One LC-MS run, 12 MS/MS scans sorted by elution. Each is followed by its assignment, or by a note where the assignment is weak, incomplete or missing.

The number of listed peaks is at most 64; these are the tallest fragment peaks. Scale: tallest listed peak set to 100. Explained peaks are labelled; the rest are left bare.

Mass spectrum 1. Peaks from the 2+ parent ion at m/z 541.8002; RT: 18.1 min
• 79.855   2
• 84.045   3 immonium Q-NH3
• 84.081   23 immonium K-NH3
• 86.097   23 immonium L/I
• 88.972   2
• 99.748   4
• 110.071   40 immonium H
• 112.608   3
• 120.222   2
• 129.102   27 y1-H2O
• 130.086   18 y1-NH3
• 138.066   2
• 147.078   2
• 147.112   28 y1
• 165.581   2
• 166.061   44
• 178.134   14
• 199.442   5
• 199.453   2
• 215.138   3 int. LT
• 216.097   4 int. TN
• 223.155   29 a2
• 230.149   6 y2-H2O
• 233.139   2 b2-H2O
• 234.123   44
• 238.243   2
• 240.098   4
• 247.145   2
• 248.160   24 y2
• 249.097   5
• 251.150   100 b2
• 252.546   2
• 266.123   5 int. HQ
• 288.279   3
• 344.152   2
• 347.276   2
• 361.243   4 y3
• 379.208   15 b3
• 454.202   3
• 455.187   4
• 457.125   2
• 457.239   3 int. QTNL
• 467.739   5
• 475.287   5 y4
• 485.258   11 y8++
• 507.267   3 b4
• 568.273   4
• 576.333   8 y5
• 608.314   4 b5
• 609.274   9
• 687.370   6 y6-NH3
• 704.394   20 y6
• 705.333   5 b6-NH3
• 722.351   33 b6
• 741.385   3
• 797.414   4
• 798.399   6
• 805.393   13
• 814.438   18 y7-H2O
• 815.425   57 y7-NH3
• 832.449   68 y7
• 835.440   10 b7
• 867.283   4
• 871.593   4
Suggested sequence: LHQQTNLTK
Estimated probability: 0.99
Formula: C46H79N15O15
Theoretical neutral mass: 1081.5880 Da
Mass error: -2.0 ppm
Explained intensity: 74%
Protein's organism: Schistosoma mansoni
Measured neutral mass: 1081.586 Da
Peptide ends: one end was not made by the enzyme

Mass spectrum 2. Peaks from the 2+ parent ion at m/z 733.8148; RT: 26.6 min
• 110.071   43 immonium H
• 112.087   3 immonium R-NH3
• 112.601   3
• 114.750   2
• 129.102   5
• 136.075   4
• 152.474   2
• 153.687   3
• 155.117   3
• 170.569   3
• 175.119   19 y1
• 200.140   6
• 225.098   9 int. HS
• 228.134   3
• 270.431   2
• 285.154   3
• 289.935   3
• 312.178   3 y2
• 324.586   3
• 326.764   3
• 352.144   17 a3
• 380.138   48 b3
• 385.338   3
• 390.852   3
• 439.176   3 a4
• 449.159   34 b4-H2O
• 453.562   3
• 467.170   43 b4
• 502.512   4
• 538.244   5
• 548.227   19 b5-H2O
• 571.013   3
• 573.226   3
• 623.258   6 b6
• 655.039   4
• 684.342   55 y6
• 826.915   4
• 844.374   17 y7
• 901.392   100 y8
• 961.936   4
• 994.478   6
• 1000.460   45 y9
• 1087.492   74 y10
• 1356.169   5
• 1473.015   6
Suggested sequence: C(+39.99)VHSVGC(+57.02)PTSSHR
Estimated probability: 0.70
Runners-up: something unlisted (confidence 0.30)
Measured neutral mass: 1465.615 Da

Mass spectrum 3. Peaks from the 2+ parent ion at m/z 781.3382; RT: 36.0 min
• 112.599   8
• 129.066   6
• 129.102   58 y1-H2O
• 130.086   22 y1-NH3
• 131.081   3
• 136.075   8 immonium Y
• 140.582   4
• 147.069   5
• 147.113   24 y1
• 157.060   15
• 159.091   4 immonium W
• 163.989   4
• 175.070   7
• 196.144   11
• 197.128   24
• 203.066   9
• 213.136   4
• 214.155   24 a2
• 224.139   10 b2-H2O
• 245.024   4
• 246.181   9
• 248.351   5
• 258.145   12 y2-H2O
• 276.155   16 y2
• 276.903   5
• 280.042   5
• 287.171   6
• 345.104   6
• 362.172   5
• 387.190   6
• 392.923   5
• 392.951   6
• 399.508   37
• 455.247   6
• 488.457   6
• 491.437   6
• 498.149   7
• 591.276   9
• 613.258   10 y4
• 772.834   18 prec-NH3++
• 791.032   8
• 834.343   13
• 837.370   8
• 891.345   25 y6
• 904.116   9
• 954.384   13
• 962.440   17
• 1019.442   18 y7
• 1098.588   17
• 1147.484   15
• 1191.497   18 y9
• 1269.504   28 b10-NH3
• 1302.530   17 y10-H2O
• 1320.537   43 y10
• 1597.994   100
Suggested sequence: QLEGDKYDWEEK and a sodium ion in place of a proton (+21.982 Da), position not fixed by the fragments
Estimated probability: 0.90
Measured neutral mass: 1560.662 Da

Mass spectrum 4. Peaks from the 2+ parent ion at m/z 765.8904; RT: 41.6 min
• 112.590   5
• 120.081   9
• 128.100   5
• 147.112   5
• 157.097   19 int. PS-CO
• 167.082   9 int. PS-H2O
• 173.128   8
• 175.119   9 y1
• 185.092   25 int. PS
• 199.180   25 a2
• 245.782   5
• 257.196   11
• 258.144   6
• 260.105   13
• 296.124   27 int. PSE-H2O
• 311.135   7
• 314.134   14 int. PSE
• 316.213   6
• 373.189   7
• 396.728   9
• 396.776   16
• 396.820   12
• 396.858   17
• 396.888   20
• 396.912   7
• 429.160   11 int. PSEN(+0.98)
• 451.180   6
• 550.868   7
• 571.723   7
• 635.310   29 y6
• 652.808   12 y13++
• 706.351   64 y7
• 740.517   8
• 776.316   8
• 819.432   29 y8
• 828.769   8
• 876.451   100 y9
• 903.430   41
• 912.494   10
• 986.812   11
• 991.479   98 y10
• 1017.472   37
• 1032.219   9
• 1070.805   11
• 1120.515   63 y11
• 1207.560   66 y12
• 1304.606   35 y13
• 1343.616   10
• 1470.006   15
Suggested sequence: LLPSEN(+0.98)GIASTNTGR
Estimated probability: 0.99
Formula: C63H107N19O25
Theoretical neutral mass: 1529.7686 Da
Mass error: -1.5 ppm
Explained intensity: 64%
Protein's organism: Schistosoma mansoni
Measured neutral mass: 1529.766 Da

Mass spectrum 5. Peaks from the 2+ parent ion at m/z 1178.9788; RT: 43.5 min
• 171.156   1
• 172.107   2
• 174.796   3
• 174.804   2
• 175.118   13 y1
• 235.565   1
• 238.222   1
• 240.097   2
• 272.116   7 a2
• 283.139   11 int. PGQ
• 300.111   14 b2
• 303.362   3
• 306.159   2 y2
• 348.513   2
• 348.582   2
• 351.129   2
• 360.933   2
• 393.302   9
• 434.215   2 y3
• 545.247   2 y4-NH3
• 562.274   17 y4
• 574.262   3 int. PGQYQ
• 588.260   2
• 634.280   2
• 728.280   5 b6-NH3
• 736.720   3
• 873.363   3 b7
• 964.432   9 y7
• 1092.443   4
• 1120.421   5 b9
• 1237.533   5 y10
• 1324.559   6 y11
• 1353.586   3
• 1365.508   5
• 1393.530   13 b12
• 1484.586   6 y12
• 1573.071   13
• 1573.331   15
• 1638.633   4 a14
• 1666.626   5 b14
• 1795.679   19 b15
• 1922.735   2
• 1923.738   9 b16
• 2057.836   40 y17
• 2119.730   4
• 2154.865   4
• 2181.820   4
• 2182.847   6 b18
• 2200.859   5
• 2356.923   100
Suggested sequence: C(+39.99)RPGQYQC(+57.02)SSGEC(+57.02)IEQQMR
Estimated probability: 0.75
Runners-up: something unlisted (confidence 0.25)
Measured neutral mass: 2355.943 Da

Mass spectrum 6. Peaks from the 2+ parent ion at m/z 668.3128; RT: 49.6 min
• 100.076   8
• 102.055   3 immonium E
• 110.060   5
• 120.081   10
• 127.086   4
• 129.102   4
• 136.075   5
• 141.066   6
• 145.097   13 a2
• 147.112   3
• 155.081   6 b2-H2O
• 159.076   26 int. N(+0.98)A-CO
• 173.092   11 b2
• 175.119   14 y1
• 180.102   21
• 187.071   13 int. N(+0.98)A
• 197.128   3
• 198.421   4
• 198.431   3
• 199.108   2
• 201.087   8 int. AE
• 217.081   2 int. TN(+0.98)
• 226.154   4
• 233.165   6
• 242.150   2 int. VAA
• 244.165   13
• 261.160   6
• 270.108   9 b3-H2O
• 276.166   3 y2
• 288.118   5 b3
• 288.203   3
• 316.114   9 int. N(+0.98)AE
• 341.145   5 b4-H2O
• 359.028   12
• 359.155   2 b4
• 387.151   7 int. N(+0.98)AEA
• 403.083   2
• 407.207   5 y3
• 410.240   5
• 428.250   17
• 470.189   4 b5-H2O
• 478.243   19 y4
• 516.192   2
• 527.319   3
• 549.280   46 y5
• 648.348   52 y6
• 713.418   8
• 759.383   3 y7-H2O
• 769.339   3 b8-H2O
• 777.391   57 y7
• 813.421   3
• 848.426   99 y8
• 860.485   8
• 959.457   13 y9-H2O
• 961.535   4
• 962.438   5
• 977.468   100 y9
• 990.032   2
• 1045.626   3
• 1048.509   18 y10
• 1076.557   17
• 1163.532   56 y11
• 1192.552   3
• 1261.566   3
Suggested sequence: ATN(+0.98)AEAEVAAMTR
Estimated probability: 0.99
Formula: C53H90N16O22S
Theoretical neutral mass: 1334.6136 Da
Mass error: -1.9 ppm
Explained intensity: 75%
Measured neutral mass: 1334.611 Da

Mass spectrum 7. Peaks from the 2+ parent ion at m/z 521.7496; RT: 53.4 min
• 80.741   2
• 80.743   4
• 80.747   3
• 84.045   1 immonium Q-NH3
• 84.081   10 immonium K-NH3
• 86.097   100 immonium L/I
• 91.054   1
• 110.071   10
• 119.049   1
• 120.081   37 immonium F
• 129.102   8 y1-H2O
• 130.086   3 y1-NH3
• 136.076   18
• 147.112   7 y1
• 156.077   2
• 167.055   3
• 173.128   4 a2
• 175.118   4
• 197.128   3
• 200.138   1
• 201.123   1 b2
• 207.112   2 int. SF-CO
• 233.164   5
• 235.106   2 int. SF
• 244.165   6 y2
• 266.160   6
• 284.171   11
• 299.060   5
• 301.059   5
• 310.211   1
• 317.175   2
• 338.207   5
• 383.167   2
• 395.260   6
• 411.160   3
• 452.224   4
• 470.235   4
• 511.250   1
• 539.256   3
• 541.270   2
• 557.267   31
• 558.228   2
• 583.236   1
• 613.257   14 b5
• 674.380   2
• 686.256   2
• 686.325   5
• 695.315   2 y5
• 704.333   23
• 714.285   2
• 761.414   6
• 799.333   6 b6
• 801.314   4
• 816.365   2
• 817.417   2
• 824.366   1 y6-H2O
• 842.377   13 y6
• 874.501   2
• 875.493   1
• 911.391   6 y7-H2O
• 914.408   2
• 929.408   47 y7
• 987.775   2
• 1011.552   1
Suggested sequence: ISFQDWPK, carrying a sodium ion in place of a proton (+21.982 Da) at an undetermined site
Estimated probability: 0.90
Measured neutral mass: 1041.485 Da

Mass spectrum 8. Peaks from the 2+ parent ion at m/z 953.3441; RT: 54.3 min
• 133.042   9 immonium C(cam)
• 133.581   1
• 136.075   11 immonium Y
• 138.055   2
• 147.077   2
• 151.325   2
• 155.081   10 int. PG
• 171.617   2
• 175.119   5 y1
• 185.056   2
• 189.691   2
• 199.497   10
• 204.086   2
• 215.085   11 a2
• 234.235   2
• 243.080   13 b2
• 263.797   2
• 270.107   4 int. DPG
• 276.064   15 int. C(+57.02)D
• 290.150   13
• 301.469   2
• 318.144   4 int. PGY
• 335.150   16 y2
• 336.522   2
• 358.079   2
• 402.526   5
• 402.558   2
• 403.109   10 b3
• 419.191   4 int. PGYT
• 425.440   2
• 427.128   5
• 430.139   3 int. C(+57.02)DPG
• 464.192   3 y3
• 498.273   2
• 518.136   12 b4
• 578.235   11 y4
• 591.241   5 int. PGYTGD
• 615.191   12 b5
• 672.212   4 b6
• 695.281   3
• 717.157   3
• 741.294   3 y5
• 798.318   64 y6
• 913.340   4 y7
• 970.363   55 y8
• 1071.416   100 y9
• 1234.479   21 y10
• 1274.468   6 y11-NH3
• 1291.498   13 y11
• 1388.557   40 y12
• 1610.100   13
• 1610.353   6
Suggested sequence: C(+39.99)VC(+57.02)DPGYTGDGYNEC(+57.02)R
Estimated probability: 0.75
Runners-up: something unlisted (confidence 0.25)
Measured neutral mass: 1904.674 Da

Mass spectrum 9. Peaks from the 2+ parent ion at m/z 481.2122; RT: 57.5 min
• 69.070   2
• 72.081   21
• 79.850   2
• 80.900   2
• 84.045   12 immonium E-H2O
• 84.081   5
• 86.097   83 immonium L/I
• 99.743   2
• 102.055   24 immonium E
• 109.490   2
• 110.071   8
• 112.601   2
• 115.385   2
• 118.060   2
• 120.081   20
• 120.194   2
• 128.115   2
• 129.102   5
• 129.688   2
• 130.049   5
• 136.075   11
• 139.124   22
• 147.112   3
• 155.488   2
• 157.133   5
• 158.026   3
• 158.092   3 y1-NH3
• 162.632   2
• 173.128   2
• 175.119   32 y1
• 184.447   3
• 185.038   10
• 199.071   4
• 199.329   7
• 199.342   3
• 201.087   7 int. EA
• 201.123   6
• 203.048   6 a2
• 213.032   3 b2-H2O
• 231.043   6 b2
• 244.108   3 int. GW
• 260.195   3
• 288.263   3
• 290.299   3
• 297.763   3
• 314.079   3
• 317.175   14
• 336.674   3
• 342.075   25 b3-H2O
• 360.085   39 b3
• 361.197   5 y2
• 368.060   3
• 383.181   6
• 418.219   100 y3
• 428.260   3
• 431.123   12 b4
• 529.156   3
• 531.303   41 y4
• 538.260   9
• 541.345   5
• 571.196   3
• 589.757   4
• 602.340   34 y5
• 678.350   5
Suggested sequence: C(+39.99)SEAIGWR
Estimated probability: 0.75
Runners-up: something unlisted (confidence 0.25)
Measured neutral mass: 960.410 Da

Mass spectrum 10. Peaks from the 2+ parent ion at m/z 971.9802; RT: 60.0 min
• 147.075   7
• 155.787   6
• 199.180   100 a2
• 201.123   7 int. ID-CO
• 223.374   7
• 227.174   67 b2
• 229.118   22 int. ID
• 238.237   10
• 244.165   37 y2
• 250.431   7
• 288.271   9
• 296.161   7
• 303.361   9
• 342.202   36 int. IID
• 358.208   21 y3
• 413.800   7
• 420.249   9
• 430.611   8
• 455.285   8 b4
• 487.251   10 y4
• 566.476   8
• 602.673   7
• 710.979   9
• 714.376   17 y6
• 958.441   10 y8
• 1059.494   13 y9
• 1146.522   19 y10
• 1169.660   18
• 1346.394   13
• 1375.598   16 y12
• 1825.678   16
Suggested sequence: LIIDLDNSTEN(+0.98)NLENPK
Estimated probability: 0.95
Formula: C82H135N21O33
Theoretical neutral mass: 1941.9531 Da
Mass error: -3.7 ppm
Explained intensity: 71%
Protein's organism: Schistosoma mansoni
Measured neutral mass: 1941.946 Da

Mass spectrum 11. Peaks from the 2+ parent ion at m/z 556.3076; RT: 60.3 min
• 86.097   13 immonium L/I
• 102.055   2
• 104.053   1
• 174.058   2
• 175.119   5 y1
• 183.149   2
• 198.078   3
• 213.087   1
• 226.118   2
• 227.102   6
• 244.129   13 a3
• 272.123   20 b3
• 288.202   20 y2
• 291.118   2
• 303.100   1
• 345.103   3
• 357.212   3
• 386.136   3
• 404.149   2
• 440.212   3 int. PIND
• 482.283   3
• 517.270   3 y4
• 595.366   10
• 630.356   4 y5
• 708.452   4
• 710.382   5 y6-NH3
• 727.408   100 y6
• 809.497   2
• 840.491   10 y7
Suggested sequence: N(+0.98)GVIPINDLR
Estimated probability: 0.95
Formula: C48H82N14O16
Theoretical neutral mass: 1110.6033 Da
Mass error: -2.4 ppm
Explained intensity: 79%
Measured neutral mass: 1110.601 Da

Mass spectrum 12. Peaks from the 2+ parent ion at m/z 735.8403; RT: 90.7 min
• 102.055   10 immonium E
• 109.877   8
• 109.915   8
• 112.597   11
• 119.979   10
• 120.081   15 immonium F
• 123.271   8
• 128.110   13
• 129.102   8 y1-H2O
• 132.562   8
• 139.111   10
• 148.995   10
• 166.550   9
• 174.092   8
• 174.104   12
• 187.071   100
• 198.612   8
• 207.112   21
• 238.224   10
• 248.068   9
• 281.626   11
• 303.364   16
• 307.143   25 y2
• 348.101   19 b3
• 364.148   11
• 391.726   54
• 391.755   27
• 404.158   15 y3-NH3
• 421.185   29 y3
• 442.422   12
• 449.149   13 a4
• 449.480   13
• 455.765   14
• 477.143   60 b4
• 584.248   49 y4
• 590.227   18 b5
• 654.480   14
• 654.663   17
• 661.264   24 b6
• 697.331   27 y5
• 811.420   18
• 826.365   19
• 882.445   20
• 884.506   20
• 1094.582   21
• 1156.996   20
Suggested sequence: C(+39.99)FGELALLYNC(+57.02)K
Estimated probability: 0.70
Runners-up: something unlisted (confidence 0.30)
Measured neutral mass: 1469.666 Da

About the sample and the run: Material from Schistosoma mansoni was analysed. Recorded for this sample: material: esophageal fragment of adult worm; time: adult, 45 days after mouse infection. The sample was digested using trypsin. Spectra were acquired on Q Exactive HF.